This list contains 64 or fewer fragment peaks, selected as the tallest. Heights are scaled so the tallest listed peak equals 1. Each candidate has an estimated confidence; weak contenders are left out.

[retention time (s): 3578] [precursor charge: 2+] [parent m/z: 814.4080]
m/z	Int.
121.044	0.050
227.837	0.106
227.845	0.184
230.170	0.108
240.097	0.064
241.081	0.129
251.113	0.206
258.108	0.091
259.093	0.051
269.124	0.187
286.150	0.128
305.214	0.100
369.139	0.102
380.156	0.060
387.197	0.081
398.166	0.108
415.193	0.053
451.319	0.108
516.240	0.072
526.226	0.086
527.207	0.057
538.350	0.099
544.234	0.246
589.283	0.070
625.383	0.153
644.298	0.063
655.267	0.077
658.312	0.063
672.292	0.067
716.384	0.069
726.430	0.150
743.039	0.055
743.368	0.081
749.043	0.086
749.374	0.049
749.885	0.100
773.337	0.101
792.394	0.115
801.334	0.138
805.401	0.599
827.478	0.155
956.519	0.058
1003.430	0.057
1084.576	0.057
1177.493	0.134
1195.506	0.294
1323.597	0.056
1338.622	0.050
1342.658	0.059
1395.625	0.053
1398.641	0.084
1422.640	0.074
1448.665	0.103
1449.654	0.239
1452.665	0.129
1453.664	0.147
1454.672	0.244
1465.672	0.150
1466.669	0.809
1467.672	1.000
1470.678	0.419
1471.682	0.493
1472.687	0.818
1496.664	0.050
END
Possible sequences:
* EREEQETTSSK[+304.2071] (prob. 99%)
Elemental formula: C59[13C]7H111N17[15N]2O28
Error: -0.4 ppm
Share of listed intensity explained: 32%
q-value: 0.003
Precursor neutral mass: 1626.801 Da
Order not shown by the fragments: none
Labelled peaks: 451.319 is y1, 538.350 is y2, 625.383 is y3, 726.430 is y4, 827.478 is y5, 956.519 is y6, 1084.576 is y7, 1342.658 is y9, 749.885 is y10++, 286.150 is b2, 415.193 is b3, 544.234 is b4, 672.292 is b5, 801.334 is b6, 1003.430 is b8, 1177.493 is b10, 269.124 is b2-NH3, 398.166 is b3-NH3, 526.226 is b4-H2O, 527.207 is b4-NH3, 655.267 is b5-NH3, 387.197 is a3, 516.240 is a4, 644.298 is a5, 773.337 is a6, 805.401 is p-H2O++, 305.214 is whole tag

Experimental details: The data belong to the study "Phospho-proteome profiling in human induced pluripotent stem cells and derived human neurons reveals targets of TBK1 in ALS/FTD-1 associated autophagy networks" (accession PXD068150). Sample source (organism): Homo sapiens. Sample conditions: method: TMTpro 18-plex, Orbitrap HCD MS2. Digest: trypsin. Fragmentation: HCD.